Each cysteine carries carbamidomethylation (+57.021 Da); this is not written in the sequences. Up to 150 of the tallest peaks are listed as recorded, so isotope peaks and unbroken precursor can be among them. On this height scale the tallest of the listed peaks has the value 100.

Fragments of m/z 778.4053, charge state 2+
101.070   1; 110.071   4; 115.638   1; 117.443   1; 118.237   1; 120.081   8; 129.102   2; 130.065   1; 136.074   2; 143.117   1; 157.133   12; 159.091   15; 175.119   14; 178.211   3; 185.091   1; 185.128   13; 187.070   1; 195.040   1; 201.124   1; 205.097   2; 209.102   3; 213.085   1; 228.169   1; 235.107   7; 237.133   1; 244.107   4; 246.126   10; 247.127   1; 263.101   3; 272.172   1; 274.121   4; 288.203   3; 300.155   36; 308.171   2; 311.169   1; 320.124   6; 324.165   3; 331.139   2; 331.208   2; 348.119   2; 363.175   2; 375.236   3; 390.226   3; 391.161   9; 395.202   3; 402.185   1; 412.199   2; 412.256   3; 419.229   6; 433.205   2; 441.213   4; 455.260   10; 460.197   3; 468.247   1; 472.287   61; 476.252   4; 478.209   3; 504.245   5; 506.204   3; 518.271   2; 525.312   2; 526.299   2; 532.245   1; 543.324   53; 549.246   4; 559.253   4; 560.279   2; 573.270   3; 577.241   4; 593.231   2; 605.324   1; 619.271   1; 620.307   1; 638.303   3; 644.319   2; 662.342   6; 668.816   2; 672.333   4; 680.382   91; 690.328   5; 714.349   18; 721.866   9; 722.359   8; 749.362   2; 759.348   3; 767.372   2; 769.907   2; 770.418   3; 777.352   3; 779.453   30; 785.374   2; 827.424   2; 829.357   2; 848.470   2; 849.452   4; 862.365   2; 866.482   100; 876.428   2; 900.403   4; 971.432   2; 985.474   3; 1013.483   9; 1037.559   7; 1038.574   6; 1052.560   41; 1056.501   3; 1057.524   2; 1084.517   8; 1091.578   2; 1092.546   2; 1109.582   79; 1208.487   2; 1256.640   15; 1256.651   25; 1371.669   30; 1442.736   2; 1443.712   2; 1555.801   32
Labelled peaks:
| m/z | ion |
|---|---|
| 175.119 | y_1 +R |
| 288.203 | y_2 +L |
| 375.236 | y_3 +S |
| 472.287 | y_4 +P |
| 543.324 | y_5 +A |
| 680.382 | y_6 +H |
| 390.226 | y_7 2+ +V |
| 866.482 | y_8 +S |
| 1052.560 | y_9 +W |
| 1109.582 | y_10 +G |
| 1256.651 | y_11 +F |
| 1371.669 | y_12 +D |
| 721.866 | y_13 2+ +A |
| 185.128 | b_2 +IA |
| 300.155 | b_3 +D |
| 504.245 | b_5 +FG |
| 690.328 | b_6 +W |
| 876.428 | b_8 +SV |
| 1013.483 | b_9 +H |
| 1084.517 | b_10 +A |
| 455.260 | y_4-NH3 |
| 525.312 | y_5-H2O |
| 526.299 | y_5-NH3 |
| 848.470 | y_8-H2O |
| 849.452 | y_8-NH3 |
| 518.271 | y_9-NH3 2+ |
| 1091.578 | y_10-H2O |
| 759.348 | b_7-H2O |
| 157.133 | a_2 |
| 476.252 | a_5 |
| 1555.801 | p |
| 185.091 | internal PS |
| 187.070 | internal AD |
| 201.124 | internal SL |
| 205.097 | internal FG |
| 209.102 | internal HA |
| 235.107 | internal DF-CO |
| 237.133 | internal VH |
| 244.107 | internal GW |
| 263.101 | internal DF |
| 274.121 | internal WS |
| 308.171 | internal VHA |
| 320.124 | internal DFG |
| 324.165 | internal SVH |
| 331.139 | internal GWS |
| 391.161 | internal ADFG |
| 395.202 | internal SVHA |
| 478.209 | internal FGWS |
| 506.204 | internal DFGW |
| 110.071 | H immonium |
| 120.081 | F immonium |
| 159.091 | W immonium |
Best hit: IADFGWSVHAPSLR
Assignment confidence: 0.99
Modifications: none | Formula: C72H106N20O19 | Matched intensity: 77% | Bonds covered: 13 of 13 | Residues whose order the peaks leave open: none

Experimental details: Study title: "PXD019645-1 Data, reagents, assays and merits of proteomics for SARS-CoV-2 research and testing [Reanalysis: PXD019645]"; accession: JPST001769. Protease used: trypsin. Data acquired on Orbitrap Fusion Lumos.